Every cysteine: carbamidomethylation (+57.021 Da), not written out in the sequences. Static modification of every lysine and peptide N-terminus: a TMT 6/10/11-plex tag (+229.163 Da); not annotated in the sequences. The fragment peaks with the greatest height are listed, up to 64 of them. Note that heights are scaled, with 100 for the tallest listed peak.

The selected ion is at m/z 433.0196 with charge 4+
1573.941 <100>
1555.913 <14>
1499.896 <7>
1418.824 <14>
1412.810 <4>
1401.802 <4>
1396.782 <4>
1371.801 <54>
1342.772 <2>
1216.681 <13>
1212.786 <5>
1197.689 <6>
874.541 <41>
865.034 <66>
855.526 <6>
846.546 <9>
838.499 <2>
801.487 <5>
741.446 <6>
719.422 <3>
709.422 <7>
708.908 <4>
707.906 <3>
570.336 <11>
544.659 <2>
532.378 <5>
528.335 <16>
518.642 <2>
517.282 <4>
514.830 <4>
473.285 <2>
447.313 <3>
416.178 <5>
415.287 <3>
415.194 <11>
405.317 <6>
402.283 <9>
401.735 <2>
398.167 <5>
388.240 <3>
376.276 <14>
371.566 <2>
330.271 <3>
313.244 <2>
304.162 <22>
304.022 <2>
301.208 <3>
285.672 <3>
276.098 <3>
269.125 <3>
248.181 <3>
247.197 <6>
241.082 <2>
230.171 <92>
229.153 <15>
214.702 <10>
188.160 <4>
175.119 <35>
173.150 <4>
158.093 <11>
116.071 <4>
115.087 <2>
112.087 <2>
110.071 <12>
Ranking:
1. ASEKPPERK [probable]
Mods: only the fixed ones | Elemental formula: C68[13C]12H136N17[15N]3O21 | Calculated monoisotopic mass: 1728.0503 Da | Matched intensity: 36% | Cleavages seen: 6 of 8 | Source protein: Zinc finger MYM-type protein 3 (ZMYM3, Q14202) | Organism: Homo sapiens | Precursor neutral mass: 1728.049 Da | Residues the ladder does not order: P5-E7
Peaks accounted for:
m/z 230.171: tag ion
m/z 865.034: p(2+)
m/z 874.541: b4
m/z 376.276: y1
m/z 846.546: a4
m/z 855.526: y5
m/z 741.446: y4-NH3
m/z 1197.689: b7
m/z 532.378: y2
m/z 1212.786: y6
m/z 517.282: b3
m/z 388.240: b2
m/z 301.208: b1
m/z 112.087: immonium R-NH3
m/z 838.499: y5-NH3

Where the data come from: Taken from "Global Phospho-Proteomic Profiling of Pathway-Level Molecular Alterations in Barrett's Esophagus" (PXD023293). Species: Homo sapiens. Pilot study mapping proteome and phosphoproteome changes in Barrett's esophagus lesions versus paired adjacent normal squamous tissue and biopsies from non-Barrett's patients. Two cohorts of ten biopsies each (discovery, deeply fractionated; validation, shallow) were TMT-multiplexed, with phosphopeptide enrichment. Experimental condition: material: esophageal biopsy; multiplexed: Barrett's esophagus, paired adjacent normal and non-Barrett's control biopsies. The protease here was trypsin. Mass spectrometer: Q Exactive HF-X. Where isotope peaks gave a fragment's charge, it was converted to its singly charged m/z.